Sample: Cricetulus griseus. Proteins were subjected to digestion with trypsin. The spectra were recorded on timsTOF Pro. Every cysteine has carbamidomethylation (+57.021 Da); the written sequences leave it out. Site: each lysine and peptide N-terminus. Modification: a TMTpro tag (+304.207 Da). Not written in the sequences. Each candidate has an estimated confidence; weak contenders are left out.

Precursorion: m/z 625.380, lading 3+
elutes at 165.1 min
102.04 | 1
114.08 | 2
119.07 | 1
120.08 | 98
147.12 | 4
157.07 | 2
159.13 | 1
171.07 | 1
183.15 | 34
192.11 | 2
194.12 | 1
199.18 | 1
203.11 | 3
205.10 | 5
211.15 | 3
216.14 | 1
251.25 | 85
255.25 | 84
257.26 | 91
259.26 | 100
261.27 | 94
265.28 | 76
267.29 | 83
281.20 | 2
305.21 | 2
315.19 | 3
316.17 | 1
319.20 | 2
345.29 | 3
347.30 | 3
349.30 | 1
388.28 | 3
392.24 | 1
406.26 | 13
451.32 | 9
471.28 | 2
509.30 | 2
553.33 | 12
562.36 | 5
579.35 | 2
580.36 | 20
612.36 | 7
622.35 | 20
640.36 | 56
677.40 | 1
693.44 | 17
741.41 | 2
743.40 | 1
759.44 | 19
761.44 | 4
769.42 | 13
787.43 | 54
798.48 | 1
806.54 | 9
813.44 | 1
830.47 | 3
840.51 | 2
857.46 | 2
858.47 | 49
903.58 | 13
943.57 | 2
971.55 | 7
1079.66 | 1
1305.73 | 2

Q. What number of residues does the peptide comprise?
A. It contains 11 residues.

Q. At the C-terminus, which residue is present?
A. Lysine, i.e. K.

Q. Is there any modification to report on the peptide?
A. The answer is no.

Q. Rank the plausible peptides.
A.
- TFSFAIPLIEK, probability 0.99

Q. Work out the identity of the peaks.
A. y(1)+ at 451.32, y(2)+ at 580.36, y(3)+ at 693.44, y(4)+ at 806.54, y(5)+ at 903.58, b(1)+ at 406.26, b(2)+ at 553.33, b(3)+ at 640.36, b(4)+ at 787.43, b(5)+ at 858.47, b(6)+ at 971.55, y(2)-H2O+ at 562.36, b(3)-H2O+ at 622.35, b(4)-H2O+ at 769.42, a(3)+ at 612.36, a(4)+ at 759.44, a(5)+ at 830.47, imm(F) at 120.08, cleaved tag at 305.21

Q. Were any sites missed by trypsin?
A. None present.

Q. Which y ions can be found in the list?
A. y1, y2, y3, y4 and y5.

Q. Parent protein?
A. Nucleolar RNA helicase 2 (LOC100774208, A0A8C2MB35), residues 232 to 242 (not unique: other genes encoding it, 1).

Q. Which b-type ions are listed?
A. b1, b2, b3, b4, b5 and b6.